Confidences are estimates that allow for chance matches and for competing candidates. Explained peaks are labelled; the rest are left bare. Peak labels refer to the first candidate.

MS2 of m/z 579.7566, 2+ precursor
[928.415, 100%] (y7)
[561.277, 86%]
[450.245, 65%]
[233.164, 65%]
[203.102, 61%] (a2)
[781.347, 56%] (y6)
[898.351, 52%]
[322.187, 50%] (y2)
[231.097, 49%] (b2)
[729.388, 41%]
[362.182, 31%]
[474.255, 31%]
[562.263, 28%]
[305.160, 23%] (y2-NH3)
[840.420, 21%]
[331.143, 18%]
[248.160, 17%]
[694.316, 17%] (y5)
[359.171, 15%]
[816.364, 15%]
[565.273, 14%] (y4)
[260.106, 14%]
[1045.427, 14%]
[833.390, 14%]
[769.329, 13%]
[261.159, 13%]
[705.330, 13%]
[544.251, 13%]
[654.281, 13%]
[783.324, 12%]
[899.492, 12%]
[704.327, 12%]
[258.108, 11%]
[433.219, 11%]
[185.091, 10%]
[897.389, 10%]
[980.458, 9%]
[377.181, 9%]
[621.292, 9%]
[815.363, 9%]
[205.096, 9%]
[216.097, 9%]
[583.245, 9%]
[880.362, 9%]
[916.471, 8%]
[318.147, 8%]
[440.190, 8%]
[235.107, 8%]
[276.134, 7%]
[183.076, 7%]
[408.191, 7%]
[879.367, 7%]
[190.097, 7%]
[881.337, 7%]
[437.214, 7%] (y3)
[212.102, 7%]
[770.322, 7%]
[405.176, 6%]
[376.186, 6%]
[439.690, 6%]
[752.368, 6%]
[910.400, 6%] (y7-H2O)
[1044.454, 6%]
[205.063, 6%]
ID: TEFSEQDFR, probability 99%
Modified residues: none | Formula: C50H71N13O19 | Precursor error: -0.2 ppm | Matched intensity: 31% | Cleavages seen: 6 of 8 | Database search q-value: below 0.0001 | From protein: Glutamate--cysteine ligase (CT1876, Q8KBB3) | Location: 16-24 | Protein's organism: Chlorobaculum tepidum | Order not shown by the fragments: T1-E2, F8-R9

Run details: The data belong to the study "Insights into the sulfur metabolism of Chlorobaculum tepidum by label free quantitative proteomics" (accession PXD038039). The sample is from Chlorobaculum tepidum TLS. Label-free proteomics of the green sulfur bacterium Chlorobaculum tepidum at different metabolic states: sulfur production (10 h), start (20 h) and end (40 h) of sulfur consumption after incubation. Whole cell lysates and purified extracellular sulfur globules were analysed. Sample conditions: material: whole cell lysate; time: 40 hours post incubation. Protein digestion was performed with trypsin. MS2 fragmentation method: HCD.